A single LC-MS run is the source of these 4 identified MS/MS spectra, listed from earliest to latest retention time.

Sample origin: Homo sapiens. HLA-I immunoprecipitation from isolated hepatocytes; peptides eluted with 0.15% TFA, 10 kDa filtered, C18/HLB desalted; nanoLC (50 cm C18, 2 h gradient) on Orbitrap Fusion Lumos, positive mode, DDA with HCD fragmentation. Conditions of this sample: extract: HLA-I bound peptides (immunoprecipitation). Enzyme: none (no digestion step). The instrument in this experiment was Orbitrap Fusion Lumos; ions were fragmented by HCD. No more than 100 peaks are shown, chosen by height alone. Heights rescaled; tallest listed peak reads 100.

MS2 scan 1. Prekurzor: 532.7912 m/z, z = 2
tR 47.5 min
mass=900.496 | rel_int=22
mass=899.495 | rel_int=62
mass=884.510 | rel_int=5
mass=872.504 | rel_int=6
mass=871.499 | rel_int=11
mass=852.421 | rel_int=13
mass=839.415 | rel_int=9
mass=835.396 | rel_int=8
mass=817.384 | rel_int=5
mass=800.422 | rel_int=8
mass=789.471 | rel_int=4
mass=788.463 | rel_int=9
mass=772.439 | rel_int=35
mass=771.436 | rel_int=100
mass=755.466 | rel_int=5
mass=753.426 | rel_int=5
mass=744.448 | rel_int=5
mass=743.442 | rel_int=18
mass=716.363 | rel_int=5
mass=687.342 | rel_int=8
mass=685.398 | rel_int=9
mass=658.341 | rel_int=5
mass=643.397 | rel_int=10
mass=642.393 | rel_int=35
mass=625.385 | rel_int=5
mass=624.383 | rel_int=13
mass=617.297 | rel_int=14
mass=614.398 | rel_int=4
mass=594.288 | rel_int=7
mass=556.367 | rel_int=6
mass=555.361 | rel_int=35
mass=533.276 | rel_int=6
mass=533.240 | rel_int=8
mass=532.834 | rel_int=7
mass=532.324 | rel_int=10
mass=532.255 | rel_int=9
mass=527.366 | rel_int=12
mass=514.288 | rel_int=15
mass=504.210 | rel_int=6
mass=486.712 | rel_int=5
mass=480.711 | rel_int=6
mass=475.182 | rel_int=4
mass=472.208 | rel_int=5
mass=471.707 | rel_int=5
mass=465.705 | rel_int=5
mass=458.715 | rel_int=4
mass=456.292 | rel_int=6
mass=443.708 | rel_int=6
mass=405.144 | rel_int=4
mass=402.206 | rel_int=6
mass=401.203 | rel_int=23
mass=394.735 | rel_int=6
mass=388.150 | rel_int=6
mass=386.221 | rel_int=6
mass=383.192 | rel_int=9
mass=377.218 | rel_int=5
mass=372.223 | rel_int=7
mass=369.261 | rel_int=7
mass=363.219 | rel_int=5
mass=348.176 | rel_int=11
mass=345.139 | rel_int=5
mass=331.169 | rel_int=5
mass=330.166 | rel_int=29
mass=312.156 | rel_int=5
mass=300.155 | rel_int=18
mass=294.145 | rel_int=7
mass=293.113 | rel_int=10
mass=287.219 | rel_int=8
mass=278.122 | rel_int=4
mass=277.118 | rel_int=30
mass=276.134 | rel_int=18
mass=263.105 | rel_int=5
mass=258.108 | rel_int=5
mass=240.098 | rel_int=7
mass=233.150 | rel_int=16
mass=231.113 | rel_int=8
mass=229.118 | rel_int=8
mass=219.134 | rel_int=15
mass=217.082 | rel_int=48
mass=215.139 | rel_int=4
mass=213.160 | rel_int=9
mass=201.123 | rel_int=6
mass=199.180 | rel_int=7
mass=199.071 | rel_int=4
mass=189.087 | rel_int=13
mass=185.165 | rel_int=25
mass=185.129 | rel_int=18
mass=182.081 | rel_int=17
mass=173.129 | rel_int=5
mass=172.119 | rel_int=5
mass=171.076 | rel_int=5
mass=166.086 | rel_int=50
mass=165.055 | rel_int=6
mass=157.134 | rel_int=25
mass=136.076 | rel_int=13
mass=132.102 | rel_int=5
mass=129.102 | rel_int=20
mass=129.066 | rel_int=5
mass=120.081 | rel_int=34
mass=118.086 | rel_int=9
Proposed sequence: VIRSVSEQF, 99%
Chemical formula: C47H77N13O15 | Protein: ATPase GET3 (GET3, O43681)
What each peak is:
m/z 120.08: imm F
m/z 166.09: y1
m/z 185.17: a2
m/z 213.16: b2
m/z 276.13: y2-H2O
m/z 277.12: y2-NH3
m/z 278.12: y2-NH3 13C
m/z 294.15: y2
m/z 345.14: int SEQ
m/z 369.26: b3
m/z 377.22: b7-H2O++
m/z 386.22: b7++
m/z 456.29: b4
m/z 527.37: a5
m/z 555.36: b5
m/z 556.37: b5 13C
m/z 614.40: a6
m/z 624.38: b6-H2O
m/z 625.39: b6-H2O 13C
m/z 642.39: b6
m/z 643.40: b6 13C
m/z 743.44: a7
m/z 744.45: a7 13C
m/z 753.43: b7-H2O
m/z 771.44: b7
m/z 772.44: b7 13C
m/z 835.40: y7-NH3
m/z 852.42: y7
m/z 871.50: a8
m/z 872.50: a8 13C
m/z 899.50: b8
m/z 900.50: b8 13C

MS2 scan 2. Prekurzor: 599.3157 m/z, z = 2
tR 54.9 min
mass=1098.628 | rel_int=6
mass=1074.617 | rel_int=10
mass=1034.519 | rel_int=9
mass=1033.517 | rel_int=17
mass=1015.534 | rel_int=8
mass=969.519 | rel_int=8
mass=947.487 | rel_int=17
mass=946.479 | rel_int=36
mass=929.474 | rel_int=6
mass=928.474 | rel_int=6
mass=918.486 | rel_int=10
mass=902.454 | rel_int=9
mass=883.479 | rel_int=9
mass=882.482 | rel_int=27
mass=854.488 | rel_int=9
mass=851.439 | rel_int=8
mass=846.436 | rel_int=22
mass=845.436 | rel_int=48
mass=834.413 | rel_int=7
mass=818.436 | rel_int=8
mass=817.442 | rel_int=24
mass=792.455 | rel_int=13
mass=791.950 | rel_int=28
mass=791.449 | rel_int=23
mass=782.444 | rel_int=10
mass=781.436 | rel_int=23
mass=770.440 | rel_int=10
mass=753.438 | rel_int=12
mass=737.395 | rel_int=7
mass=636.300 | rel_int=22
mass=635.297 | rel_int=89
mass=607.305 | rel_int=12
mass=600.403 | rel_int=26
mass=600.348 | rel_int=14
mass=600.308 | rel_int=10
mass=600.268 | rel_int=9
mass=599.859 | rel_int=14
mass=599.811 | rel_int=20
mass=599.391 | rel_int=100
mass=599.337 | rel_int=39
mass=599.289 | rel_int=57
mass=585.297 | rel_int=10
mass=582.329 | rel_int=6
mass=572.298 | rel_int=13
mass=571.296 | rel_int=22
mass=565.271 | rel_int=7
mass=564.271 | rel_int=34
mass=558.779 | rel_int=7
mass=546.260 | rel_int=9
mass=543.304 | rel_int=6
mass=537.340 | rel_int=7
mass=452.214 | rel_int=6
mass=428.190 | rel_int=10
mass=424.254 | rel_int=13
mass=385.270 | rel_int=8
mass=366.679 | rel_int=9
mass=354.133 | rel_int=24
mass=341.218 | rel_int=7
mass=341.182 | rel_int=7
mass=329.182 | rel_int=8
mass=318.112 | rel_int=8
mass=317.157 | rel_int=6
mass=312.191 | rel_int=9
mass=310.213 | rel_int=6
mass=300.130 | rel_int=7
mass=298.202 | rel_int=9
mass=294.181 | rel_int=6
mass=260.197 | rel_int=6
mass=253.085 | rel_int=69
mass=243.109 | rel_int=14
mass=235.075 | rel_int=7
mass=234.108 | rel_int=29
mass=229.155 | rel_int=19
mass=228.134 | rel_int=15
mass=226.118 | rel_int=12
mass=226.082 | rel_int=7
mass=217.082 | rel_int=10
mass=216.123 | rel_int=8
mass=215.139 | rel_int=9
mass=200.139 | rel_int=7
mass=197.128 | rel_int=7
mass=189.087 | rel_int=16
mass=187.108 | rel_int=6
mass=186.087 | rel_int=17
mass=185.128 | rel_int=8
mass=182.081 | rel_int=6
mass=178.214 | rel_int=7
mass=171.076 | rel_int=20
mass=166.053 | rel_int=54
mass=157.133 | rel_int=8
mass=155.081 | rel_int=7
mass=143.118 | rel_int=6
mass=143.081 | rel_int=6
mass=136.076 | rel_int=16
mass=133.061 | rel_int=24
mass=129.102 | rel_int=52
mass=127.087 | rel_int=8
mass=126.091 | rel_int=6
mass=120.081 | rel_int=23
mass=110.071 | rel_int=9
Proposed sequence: GQNQPVLNITN, 90%
Chemical formula: C50H84N16O18 | Protein: Carbamoyl-phosphate synthase [ammonia], mitochondrial (CPS1, P31327)
What each peak is:
m/z 133.06: y1
m/z 186.09: b2
m/z 217.08: y2-NH3
m/z 234.11: y2
m/z 300.13: b3
m/z 329.18: y3-H2O
m/z 428.19: b4
m/z 737.40: b7
m/z 770.44: y7
m/z 834.41: b8-NH3
m/z 851.44: b8

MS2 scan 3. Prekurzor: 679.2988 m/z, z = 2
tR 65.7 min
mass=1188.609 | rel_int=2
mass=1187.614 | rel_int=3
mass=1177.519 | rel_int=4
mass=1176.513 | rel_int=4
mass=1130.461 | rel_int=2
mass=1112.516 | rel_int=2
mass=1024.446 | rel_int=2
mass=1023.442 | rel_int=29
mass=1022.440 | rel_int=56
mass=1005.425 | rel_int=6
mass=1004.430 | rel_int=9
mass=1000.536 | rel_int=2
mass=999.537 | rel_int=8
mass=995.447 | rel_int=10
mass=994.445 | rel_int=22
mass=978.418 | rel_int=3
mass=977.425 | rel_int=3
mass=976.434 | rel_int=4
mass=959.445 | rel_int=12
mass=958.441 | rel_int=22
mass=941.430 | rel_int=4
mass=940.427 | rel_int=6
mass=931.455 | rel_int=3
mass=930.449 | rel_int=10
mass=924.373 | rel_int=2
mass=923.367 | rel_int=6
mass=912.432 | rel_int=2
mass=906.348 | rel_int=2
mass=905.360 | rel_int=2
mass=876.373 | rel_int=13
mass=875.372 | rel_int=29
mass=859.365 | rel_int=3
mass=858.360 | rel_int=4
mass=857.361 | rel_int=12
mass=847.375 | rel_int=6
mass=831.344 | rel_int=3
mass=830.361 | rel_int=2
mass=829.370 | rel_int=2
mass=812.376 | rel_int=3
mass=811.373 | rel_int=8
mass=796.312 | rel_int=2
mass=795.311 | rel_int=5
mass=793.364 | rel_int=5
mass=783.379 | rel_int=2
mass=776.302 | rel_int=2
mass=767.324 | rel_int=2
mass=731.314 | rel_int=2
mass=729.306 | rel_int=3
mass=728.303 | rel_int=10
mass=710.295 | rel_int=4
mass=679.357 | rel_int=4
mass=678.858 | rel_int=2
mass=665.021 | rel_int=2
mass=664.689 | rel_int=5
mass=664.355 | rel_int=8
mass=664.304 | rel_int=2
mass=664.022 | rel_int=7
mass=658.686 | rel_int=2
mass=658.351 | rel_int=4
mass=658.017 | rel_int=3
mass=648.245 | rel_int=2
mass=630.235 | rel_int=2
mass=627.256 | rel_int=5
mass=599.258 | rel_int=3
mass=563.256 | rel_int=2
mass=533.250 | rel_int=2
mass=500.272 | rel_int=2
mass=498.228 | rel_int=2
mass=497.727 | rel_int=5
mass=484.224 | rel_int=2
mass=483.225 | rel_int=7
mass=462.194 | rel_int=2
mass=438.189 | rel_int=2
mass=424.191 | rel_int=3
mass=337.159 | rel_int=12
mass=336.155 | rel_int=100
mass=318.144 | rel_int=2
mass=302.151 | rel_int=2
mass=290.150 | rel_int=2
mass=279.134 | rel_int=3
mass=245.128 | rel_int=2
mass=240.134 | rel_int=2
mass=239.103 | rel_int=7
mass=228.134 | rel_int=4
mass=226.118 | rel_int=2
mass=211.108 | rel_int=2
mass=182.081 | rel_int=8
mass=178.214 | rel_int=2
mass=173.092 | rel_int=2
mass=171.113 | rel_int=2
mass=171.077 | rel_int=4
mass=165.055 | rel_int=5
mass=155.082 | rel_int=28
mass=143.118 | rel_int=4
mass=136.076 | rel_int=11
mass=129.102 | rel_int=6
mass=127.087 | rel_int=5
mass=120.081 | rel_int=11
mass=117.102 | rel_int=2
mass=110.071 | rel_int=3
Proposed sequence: VQM[+15.9949]DHTFFPGY, 99%
Chemical formula: C63H84N14O18S | Protein: Xanthine dehydrogenase/oxidase (XDH, P47989)
What each peak is:
m/z 110.07: imm H
m/z 120.08: imm F
m/z 127.09: int PG-CO
m/z 136.08: imm Y
m/z 155.08: int PG
m/z 182.08: y1
m/z 211.11: b2-NH3
m/z 228.13: b2
m/z 239.10: y2
m/z 245.13: int FP
m/z 302.15: int FPG
m/z 318.14: y3-H2O
m/z 336.16: y3
m/z 337.16: y3 13C
m/z 438.19: b7++
m/z 483.23: y4
m/z 484.22: y4 13C
m/z 533.25: int HTFF
m/z 563.26: b5-CH4SO
m/z 599.26: a5
m/z 627.26: b5
m/z 664.30: b6-CH4SO
m/z 710.30: b6-H2O
m/z 728.30: b6
m/z 729.31: b6 13C
m/z 811.37: b7-CH4SO
m/z 812.38: b7-CH4SO 13C
m/z 847.38: a7
m/z 857.36: b7-H2O
m/z 858.36: b7-H2O 13C
m/z 859.37: b7-H2O 13C2
m/z 875.37: b7
m/z 876.37: b7 13C
m/z 958.44: b8-CH4SO
m/z 959.45: b8-CH4SO 13C
m/z 994.45: a8
m/z 995.45: a8 13C
m/z 1004.43: b8-H2O
m/z 1005.43: b8-H2O 13C
m/z 1022.44: b8
m/z 1023.44: b8 13C
m/z 1024.45: b8 13C2
m/z 1112.52: b10-CH4SO
m/z 1130.46: y9
m/z 1176.51: b10
m/z 1177.52: b10 13C

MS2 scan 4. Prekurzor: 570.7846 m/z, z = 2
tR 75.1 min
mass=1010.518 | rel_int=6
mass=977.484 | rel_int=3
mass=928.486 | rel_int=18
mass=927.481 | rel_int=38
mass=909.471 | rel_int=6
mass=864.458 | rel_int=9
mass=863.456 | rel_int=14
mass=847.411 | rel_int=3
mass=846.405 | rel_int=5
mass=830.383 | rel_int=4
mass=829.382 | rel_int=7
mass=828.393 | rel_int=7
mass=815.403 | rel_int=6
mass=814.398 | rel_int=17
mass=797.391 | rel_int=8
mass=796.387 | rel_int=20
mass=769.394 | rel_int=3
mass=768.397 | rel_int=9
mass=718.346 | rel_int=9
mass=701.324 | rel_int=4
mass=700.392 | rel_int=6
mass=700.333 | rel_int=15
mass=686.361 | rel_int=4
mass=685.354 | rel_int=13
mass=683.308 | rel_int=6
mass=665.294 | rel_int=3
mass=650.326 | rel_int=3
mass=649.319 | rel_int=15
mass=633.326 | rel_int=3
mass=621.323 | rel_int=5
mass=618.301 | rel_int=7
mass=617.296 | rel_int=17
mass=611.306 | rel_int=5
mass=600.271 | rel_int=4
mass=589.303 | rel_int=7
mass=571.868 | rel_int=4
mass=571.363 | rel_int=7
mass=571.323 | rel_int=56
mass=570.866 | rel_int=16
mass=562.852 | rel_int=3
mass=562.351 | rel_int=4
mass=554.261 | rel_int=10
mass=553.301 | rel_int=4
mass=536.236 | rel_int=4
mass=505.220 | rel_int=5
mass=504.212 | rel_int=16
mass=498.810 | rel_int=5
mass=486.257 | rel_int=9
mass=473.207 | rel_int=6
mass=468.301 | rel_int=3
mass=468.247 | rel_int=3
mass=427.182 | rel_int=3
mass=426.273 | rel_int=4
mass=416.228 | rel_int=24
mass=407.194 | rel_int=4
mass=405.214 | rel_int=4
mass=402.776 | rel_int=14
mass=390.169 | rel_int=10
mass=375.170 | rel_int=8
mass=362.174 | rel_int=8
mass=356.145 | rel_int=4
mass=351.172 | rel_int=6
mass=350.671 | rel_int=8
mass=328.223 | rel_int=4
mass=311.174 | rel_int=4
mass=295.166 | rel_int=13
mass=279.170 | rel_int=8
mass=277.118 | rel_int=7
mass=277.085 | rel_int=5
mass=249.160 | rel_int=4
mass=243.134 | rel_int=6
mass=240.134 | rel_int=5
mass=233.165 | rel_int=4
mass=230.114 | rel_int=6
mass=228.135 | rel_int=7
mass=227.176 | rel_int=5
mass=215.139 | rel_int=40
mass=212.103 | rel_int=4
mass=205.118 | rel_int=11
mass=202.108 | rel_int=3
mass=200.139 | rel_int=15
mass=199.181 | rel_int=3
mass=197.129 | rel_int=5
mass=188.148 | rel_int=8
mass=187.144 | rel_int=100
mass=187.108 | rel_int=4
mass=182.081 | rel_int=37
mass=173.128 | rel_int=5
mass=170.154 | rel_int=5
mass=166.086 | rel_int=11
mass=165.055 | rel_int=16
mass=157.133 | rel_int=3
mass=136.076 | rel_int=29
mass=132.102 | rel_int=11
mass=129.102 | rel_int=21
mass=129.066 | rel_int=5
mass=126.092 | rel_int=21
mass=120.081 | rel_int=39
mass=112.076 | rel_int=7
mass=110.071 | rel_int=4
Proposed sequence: NLM[+15.9949]ELTQIY, 99%
Chemical formula: C50H81N11O17S | Protein: Apolipoprotein L3 (APOL3, O95236)
What each peak is:
m/z 136.08: imm Y
m/z 182.08: y1
m/z 200.14: a2
m/z 228.14: b2
m/z 295.17: y2
m/z 311.17: b3-CH4SO
m/z 375.17: b3
m/z 390.17: int LM[+15.9949]E
m/z 405.21: y3-H2O
m/z 504.21: b4
m/z 505.22: b4 13C
m/z 553.30: b5-CH4SO
m/z 589.30: a5
m/z 600.27: b5-NH3
m/z 617.30: b5
m/z 618.30: b5 13C
m/z 700.33: b6-H2O
m/z 701.32: b6-NH3
m/z 718.35: b6
m/z 828.39: b7-H2O
m/z 829.38: b7-NH3
m/z 830.38: b7-NH3 13C
m/z 846.41: b7
m/z 847.41: b7 13C
Another precursor seems to contribute: TLLEKDYFL, 2+, precursor 571.31. Ions: y1 132.10, b2 215.14, y2 279.17, b3 328.22, y5 685.35, b6 700.39, y6 814.40, b7 863.46, y7 927.48, b8 1010.52